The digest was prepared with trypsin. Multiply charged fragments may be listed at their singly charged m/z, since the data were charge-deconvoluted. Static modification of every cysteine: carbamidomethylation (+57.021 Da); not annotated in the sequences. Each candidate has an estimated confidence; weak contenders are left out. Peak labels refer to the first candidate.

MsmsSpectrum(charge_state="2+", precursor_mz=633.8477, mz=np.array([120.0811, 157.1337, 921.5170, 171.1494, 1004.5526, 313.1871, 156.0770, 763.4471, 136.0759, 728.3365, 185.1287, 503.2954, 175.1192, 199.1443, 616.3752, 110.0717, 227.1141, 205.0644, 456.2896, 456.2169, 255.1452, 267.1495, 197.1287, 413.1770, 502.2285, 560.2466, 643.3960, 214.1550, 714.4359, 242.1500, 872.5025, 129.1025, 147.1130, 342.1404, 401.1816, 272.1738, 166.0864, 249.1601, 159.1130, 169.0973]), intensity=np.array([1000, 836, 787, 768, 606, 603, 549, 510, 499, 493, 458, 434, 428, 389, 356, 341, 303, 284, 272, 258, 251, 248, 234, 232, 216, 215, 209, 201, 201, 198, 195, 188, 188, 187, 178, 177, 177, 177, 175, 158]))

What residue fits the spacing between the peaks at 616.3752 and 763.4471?
The interval measures 147.0719 and matches phenylalanine (F), residue mass 147.0684.

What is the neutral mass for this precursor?
1265.681 Da, the result of (m/z minus 1.00728) times 2.

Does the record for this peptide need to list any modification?
Yes. Modification entry: oxidation on M3.

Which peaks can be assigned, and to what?
120.0811 (immonium F), 171.1494 (a(2)), 175.1192 (y(1)), 199.1443 (b(2)), 503.2954 (y(4)), 616.3752 (y(5)), 763.4471 (y(6)), 921.5170 (y(8)), 1004.5526 (y(9)-CH4SO)

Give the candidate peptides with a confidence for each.
1. VVM(ox)GTFISQLR (99%)

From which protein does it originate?
GPI transamidase component PIG-S isoform X1 (LOC118274637, A0A9R0DSM0, Spodoptera frugiperda), residues 360 to 370; number of other genes with the same peptide: 2.

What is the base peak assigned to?
Peak m/z 120.0811 -> immonium F: the immonium ion of phenylalanine.

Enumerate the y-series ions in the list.
y1, y4, y5, y6 and y8.

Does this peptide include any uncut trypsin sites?
Zero missed sites.